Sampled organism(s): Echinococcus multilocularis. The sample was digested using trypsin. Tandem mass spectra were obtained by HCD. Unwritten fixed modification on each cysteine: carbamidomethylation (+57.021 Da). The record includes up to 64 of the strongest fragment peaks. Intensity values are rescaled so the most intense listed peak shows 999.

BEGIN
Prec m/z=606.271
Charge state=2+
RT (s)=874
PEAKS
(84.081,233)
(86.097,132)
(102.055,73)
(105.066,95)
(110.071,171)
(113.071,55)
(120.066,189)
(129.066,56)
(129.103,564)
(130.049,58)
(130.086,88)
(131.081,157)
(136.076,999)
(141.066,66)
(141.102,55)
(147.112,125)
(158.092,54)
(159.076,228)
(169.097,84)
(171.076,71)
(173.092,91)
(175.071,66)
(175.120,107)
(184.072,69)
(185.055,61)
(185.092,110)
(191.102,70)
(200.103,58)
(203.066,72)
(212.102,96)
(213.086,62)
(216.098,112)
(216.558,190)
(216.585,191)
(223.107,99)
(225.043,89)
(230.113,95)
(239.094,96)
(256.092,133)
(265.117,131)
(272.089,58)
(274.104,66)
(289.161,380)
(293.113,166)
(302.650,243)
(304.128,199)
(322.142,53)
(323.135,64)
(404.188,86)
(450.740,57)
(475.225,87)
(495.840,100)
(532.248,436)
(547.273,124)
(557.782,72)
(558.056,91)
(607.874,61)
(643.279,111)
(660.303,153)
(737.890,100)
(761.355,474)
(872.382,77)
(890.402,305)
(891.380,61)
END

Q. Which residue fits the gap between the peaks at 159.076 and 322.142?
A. That is a gap of 163.066, so it matches tyrosine (Y) (residue mass 163.063).

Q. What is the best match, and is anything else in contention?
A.
1) ASYETQGADGGR | firm, 99%

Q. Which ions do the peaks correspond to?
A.
| m/z | ion |
|---|---|
| 102.055 | imm(E) |
| 129.066 | int GA |
| 131.081 | a(2) |
| 136.076 | imm(Y) |
| 141.066 | b(2)-18 |
| 158.092 | y(1)-17 |
| 159.076 | b(2) |
| 175.120 | y(1) |
| 212.102 | int TQ-18 |
| 230.113 | int TQ |
| 265.117 | int YE-28 |
| 289.161 | y(3) |
| 293.113 | int YE |
| 304.128 | b(3)-18 |
| 322.142 | b(3) |
| 404.188 | y(4) |
| 475.225 | y(5) |
| 532.248 | y(6) |
| 643.279 | y(7)-17 |
| 660.303 | y(7) |
| 761.355 | y(8) |
| 872.382 | y(9)-18 |
| 890.402 | y(9) |

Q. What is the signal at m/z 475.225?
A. Ion y(5) is the peak at m/z 475.225: the last 5 residues (ADGGR), charge 1+.

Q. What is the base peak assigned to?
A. That peak, m/z 136.076, is imm(Y): the immonium ion of tyrosine.

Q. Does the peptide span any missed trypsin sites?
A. Missed cleavages: none.

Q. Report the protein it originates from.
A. T-cell immunomodulatory protein (tip, S0ERX7), residues 449 to 460.